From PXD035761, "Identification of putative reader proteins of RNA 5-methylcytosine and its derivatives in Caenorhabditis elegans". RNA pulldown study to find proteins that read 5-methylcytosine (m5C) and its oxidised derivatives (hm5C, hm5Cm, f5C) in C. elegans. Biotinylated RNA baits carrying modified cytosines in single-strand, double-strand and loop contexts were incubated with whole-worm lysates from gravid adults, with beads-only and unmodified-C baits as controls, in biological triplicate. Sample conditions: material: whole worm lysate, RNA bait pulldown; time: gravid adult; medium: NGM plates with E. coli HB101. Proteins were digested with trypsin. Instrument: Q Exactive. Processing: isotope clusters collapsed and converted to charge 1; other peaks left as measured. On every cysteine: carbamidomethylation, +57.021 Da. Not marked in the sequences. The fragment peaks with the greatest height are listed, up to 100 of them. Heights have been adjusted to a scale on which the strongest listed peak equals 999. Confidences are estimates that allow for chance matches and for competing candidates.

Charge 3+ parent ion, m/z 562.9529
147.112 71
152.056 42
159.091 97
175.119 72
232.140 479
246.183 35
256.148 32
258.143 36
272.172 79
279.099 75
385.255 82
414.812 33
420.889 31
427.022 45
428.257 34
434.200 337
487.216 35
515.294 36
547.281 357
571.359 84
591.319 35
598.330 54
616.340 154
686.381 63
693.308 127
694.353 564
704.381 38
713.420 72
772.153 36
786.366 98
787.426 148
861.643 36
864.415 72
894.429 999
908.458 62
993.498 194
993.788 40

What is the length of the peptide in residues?
15 residues long.

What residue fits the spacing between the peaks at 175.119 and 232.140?
Between the peaks lies a gap of 57.021, matching glycine (G), for which the residue mass is 57.021.

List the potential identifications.
RSLASTYDVFLSDGR
Match confidence: almost certain, 99%

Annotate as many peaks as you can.
y1+ = 175.119, y2+ = 232.140, internal YD = 279.099, b4+ = 428.257, y4+ = 434.200, b5+ = 515.294, y5+ = 547.281, b6-H2O+ = 598.330, b6+ = 616.340, y6+ = 694.353, b8+ = 894.429, y8+ = 908.458, b9+ = 993.498

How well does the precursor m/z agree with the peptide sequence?
From the calculated m/z, 562.9530, an error of -0.3 ppm follows.

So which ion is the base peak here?
Peak m/z 894.429 -> b8+: the first 8 residues (RSLASTYD), charge 1+.

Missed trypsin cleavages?
1 altogether: after R1.